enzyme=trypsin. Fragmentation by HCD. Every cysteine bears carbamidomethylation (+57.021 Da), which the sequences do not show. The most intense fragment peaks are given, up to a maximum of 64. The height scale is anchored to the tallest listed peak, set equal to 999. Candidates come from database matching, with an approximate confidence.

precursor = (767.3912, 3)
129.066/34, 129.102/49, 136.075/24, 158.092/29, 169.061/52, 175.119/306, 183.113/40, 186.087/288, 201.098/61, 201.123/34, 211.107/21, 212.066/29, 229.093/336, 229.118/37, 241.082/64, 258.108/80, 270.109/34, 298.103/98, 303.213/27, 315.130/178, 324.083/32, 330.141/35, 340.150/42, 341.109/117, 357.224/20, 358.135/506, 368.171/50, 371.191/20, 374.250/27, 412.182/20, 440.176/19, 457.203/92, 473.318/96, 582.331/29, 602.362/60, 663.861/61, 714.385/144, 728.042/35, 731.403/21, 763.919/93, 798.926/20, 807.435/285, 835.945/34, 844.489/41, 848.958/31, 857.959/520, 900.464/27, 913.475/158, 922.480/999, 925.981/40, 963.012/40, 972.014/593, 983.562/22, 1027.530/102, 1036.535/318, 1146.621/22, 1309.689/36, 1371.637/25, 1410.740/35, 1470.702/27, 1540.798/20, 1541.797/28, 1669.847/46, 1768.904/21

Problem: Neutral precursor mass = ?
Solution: By the relation M = (m/z − 1.00728) × 3, M is 2299.152 Da.

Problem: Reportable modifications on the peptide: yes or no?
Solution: Yes (carbamylation on the N-terminus).

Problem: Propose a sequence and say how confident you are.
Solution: (carb)-GQEVETSVTYYRLEEVAKR - very high, 99%

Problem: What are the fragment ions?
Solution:
mz,ion
922.480,y15++
972.014,y16++
857.959,y14++
358.135,b3+
229.093,b2+
1036.535,y17++
175.119,y1+
807.435,y13++
913.475,y15-H2O++
714.385,y11++
341.109,b3-NH3+
1027.530,y17-H2O++
473.318,y4+
763.919,y12++
457.203,b4+
258.108,internal QE
201.098,a2+
663.861,y10++
602.362,y5+
844.489,y7+
183.113,internal VT-H2O
963.012,y16-H2O++
229.118,internal EV
1309.689,y10-NH3+
330.141,a3+
1410.740,y11-NH3+
201.123,internal VT
848.958,y14-H2O++
582.331,y9++
212.066,b2-NH3+
158.092,y1-NH3+
303.213,y2+
374.250,y3+
136.075,Imm-Y
1146.621,y9-NH3+
983.562,y8-NH3+
731.403,y6+
211.107,internal EV-H2O
357.224,y3-NH3+
798.926,y13-NH3++
440.176,b4-NH3+

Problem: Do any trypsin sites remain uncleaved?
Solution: 2; cleavage was missed after R12 and K18.

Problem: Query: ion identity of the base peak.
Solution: Identity of m/z 922.480: y15++ - the last 15 residues (ETSVTYYRLEEVAKR), charge 2+.

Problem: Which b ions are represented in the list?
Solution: b2, b3 and b4.